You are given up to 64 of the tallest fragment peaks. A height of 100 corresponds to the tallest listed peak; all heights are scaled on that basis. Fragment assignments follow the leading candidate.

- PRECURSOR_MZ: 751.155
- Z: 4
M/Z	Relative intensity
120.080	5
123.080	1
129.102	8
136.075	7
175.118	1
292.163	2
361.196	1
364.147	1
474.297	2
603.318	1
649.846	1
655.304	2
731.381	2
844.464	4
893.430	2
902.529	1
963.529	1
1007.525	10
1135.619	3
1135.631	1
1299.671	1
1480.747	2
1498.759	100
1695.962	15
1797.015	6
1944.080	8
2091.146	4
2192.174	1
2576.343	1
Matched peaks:
| m/z | ion |
|---|---|
| 175.118 | y1 |
| 474.297 | y4 |
| 902.529 | y8 |
| 1695.962 | y15 |
| 1797.015 | y16 |
| 1944.080 | y17 |
| 2091.146 | y18 |
| 2192.174 | y19 |
| 963.529 | y17-H2O++ |
| 893.430 | b9-H2O |
| 120.080 | immonium F |
| 136.075 | immonium Y |
Peptide candidates:
- STKTGTAYTFFTPNNIKQVSDLISVLR (prob. 90%)
Modified residues: none | Chemical formula: C135H217N35O42 | Matched intensity: 27% | Neutral mass: 3000.591 Da

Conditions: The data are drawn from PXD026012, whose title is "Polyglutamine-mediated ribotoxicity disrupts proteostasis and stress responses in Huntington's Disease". The study covers Homo sapiens and Mus musculus. The protease used was trypsin. The software merged each recognised isotope cluster into one peak at charge 1.